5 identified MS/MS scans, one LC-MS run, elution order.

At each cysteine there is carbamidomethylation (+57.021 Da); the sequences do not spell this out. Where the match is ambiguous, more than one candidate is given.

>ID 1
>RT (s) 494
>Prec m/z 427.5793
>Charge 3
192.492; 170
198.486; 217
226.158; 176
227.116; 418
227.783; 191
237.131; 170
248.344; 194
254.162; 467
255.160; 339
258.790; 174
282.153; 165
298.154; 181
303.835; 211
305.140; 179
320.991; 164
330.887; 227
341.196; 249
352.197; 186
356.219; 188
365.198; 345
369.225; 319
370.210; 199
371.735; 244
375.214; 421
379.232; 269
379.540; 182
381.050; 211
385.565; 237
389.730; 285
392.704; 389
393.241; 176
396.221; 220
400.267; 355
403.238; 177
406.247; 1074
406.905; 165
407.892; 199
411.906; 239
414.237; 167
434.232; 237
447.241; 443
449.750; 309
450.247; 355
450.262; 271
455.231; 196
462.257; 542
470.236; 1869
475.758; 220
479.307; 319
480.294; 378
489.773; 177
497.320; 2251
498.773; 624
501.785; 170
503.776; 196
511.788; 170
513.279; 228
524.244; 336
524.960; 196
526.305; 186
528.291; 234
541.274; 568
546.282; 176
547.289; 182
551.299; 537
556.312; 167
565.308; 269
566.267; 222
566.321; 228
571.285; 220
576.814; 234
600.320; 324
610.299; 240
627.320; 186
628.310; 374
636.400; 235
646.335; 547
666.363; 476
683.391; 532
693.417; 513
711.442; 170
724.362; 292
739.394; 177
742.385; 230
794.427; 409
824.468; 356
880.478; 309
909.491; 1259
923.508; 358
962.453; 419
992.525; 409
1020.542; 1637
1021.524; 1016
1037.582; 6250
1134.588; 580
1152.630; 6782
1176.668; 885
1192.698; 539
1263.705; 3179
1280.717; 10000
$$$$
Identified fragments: 227.116 -> b2-NH3 | 341.196 -> b3 | 392.704 -> b7++ | 400.267 -> y3 | 406.247 -> y7++ | 462.257 -> y8-NH3++ | 470.236 -> b4 | 479.307 -> y4-H2O | 480.294 -> y4-NH3 | 497.320 -> y4 | 541.274 -> int PETGR | 571.285 -> b5 | 610.299 -> b6-H2O | 628.310 -> b6 | 636.400 -> y5-NH3 | 693.417 -> y6-NH3 | 923.508 -> y8-NH3 | 1020.542 -> b9-NH3 | 1037.582 -> y9 | 1176.668 -> y10-NH3 | 1280.717 -> p
Peptide matches:
#1 SRPETGRPRPK: 99%
Chemical formula: C53H93N21O16 | Monoisotopic mass: 1279.7109 Da | Bonds covered: 7 of 10

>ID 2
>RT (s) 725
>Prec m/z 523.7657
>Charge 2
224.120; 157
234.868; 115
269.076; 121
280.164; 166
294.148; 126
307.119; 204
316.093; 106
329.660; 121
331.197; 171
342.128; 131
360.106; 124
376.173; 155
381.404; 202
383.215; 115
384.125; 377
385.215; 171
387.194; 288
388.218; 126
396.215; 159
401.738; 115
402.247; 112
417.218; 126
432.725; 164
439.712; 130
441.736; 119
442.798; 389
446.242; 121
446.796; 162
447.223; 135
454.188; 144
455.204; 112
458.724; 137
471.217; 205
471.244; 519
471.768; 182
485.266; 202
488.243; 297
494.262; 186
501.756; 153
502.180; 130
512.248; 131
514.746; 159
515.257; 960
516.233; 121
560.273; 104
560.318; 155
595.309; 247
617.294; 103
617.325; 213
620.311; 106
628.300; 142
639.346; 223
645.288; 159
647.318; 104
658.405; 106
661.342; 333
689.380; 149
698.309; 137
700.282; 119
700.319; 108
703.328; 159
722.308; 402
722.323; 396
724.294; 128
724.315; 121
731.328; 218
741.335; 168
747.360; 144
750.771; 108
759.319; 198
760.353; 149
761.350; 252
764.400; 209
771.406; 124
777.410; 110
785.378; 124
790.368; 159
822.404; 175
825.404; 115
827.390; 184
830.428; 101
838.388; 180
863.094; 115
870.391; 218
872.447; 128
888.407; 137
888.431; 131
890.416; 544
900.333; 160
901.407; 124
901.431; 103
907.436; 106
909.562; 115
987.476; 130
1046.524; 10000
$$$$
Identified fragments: 385.215 -> y3-NH3 | 387.194 -> b3 | 402.247 -> y3 | 488.243 -> a4 | 514.746 -> p-H2O++ | 515.257 -> p-NH3++ | 516.233 -> b4 | 645.288 -> b5 | 731.328 -> a6 | 759.319 -> b6 | 890.416 -> y7
Peptide matches:
#1 RTEEENLR: 90%
Chemical formula: C41H71N15O17 | Monoisotopic mass: 1045.5152 Da | Bonds covered: 5 of 7

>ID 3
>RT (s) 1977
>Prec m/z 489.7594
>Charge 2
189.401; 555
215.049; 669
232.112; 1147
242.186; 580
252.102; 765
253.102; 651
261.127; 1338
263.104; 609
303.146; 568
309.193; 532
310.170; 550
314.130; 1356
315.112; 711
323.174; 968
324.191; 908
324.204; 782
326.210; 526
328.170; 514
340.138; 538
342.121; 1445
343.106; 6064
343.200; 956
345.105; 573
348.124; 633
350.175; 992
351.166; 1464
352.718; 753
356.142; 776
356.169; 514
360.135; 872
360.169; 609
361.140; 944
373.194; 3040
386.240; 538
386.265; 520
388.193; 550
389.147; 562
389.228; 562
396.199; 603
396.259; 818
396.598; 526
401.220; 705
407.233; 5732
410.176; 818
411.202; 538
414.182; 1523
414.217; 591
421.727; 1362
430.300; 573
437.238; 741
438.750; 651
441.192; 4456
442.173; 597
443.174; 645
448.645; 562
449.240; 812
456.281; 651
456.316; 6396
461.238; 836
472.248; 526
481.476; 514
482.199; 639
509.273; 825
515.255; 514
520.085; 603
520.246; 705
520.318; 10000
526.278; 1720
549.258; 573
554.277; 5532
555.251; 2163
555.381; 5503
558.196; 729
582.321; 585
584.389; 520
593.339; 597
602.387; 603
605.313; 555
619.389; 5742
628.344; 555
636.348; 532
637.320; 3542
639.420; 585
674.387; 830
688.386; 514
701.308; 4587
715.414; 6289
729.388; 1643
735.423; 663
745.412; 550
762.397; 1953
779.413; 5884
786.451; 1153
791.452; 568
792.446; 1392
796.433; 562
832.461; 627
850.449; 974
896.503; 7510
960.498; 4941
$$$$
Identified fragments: 242.186 -> y2-H2O | 342.121 -> b3-H2O | 343.106 -> b3-NH3 | 360.135 -> b3 | 373.194 -> int CVL | 407.233 -> y3 | 441.192 -> b4-H2O | 442.173 -> b4-NH3 | 456.316 -> y4-CH4SO | 520.318 -> y4 | 554.277 -> b5-H2O | 555.251 -> b5-NH3 | 619.389 -> y5 | 701.308 -> b6-H2O | 715.414 -> y6-CH4SO | 762.397 -> y6-NH3 | 779.413 -> y6 | 786.451 -> y7-CH4SO | 850.449 -> y7
Peptide matches:
#1 QACVLM[Oxidation]IK: 99%
Chemical formula: C41H75N11O12S2 | Monoisotopic mass: 977.5038 Da | Bonds covered: 5 of 7

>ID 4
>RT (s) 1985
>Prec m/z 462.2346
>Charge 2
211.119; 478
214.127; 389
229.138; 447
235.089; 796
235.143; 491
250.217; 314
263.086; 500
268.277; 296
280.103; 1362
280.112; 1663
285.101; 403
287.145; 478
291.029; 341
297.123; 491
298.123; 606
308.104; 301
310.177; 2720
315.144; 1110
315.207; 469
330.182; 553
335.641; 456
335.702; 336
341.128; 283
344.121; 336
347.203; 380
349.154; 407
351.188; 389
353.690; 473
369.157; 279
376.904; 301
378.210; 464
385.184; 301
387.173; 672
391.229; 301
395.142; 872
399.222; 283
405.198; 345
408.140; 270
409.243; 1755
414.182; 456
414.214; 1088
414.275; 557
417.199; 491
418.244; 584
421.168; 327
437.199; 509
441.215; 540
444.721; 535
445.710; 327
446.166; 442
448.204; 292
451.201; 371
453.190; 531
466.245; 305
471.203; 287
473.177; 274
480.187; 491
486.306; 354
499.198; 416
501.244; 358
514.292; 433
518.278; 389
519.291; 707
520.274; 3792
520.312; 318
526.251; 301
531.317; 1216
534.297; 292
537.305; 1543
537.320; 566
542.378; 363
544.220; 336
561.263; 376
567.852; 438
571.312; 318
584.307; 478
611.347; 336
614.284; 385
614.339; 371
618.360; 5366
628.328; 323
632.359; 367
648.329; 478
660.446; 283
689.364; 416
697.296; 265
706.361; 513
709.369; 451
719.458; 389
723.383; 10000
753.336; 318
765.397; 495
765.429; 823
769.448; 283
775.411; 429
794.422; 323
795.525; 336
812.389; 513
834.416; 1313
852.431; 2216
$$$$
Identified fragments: 310.177 -> y2 | 369.157 -> b3-H2O | 387.173 -> b3 | 409.243 -> y3 | 414.214 -> int WQV | 519.291 -> y4-H2O | 520.274 -> y4-NH3 | 537.305 -> y4 | 614.284 -> b5 | 706.361 -> y5-NH3 | 723.383 -> y5 | 834.416 -> y6-H2O | 852.431 -> y6
Peptide matches:
#1 AEWQVYK: 99%
Chemical formula: C44H62N10O12 | Monoisotopic mass: 922.4549 Da | Bonds covered: 5 of 6
Probably co-isolated: CFSLAATR [z=2] - 347.203 -> y3 | 395.142 -> b3 | 418.244 -> y4 | 618.360 -> y6 | 765.429 -> y7

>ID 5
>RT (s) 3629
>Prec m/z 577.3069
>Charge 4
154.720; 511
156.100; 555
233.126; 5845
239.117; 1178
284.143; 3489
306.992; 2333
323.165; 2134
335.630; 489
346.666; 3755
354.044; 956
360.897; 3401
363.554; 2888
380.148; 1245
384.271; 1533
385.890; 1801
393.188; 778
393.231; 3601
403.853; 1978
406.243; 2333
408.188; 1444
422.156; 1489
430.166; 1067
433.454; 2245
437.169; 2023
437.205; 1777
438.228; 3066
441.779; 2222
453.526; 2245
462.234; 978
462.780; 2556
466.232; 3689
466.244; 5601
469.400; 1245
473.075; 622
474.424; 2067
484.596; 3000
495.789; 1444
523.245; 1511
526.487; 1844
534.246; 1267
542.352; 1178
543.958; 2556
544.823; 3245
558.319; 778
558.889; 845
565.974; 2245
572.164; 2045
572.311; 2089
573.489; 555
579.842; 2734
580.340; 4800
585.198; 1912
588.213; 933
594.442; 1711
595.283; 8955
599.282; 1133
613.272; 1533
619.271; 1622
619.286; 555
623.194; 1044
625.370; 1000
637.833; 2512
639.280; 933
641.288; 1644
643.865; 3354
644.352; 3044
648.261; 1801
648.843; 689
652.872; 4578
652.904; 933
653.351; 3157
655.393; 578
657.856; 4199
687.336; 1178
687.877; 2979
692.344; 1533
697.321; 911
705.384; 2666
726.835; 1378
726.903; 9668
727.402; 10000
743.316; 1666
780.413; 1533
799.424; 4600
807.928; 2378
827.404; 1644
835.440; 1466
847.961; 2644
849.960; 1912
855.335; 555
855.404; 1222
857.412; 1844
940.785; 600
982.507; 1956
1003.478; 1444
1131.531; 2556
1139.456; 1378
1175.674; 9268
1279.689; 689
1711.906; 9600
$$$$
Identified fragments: 239.117 -> b2 | 346.666 -> b6++ | 363.554 -> y8+++ | 406.243 -> y6-NH3++ | 462.234 -> int SFIN | 462.780 -> y7-NH3++ | 466.244 -> b4 | 484.596 -> y11+++ | 544.823 -> y8++ | 595.283 -> b5 | 643.865 -> y10-H2O++ | 644.352 -> y10-NH3++ | 652.872 -> y10++ | 692.344 -> b6 | 799.424 -> y12-NH3++ | 807.928 -> y12++ | 827.404 -> a7 | 855.404 -> b7 | 1131.531 -> b9 | 1175.674 -> y9 | 1711.906 -> y13
Peptide matches:
#1 THNLEPYFESFINNLRRR: 90%
Chemical formula: C103H156N32O29 | Monoisotopic mass: 2305.1716 Da | Bonds covered: 8 of 17

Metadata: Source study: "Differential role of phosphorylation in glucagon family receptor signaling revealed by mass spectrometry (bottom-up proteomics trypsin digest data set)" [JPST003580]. This sample is of Homo sapiens origin. The study asks which C-terminal tail residues of glucagon-family class B1 GPCRs (GCGR, GIPR, GLP-1R) become phosphorylated after agonist stimulation. In this bottom-up dataset, HEK293-derived cells transiently expressing FLAG-tagged GCGR or GIPR were stimulated for 10 min with 1 µM native peptide agonist or DMSO vehicle. In a further GCGR experiment, cells were treated with a biotinylated agonist or antagonist and the receptor was enriched on streptavidin. Receptors were immunoprecipitated or enriched and digested with trypsin for phosphopeptide quantification. The sample: strain: FreeStyle 293-F; material: cells; treatment: vehicle (DMSO); time: 10 min. The digestion used trypsin.